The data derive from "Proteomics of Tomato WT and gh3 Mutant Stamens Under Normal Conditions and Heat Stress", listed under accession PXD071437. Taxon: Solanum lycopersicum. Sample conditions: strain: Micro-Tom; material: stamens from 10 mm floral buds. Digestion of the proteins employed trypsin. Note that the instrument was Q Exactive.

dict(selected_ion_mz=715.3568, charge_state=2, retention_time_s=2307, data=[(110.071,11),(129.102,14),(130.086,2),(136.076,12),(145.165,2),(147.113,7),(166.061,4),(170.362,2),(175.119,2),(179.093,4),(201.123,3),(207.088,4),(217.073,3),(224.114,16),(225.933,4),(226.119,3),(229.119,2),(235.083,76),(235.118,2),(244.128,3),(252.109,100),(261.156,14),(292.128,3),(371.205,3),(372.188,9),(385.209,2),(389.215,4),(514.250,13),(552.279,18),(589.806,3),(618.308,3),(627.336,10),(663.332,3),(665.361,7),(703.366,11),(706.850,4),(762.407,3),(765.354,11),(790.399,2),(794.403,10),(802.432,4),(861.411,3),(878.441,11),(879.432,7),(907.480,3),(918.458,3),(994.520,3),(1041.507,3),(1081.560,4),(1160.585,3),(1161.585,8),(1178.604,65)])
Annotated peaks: 147.113 y1 +K, 261.156 y2 +N, 389.215 y3 +Q, 552.279 y4 +Y, 665.361 y5 +I, 794.403 y6 +E, 907.480 y7 +L, 994.520 y8 +S, 1081.560 y9 +S, 1178.604 y10 +P, 589.806 y10²⁺, 252.109 b2 +NH, 765.354 b7, 878.441 b8 +I, 1041.507 b9 +Y, 129.102 y1-H2O, 130.086 y1-NH3, 244.128 y2-NH3, 371.205 y3-H2O, 372.188 y3-NH3, 1160.585 y10-H2O, 1161.585 y10-NH3, 235.083 b2-NH3, 861.411 b8-NH3, 224.114 a2, 706.850 p-NH3²⁺, 201.123 int SL, 235.118 int HP, 292.128 int YQ, 385.209 int PSSL, 514.250 int PSSLE, 627.336 int PSSLEI, 110.071 imm H, 136.076 imm Y
Peptide: NHPSSLEIYQNK (firm, 99%)
Molecular formula: C62H96N18O21
Calculated monoisotopic mass: 1428.6997 Da
Matched intensity: 87%
Cleavages seen: 10 of 11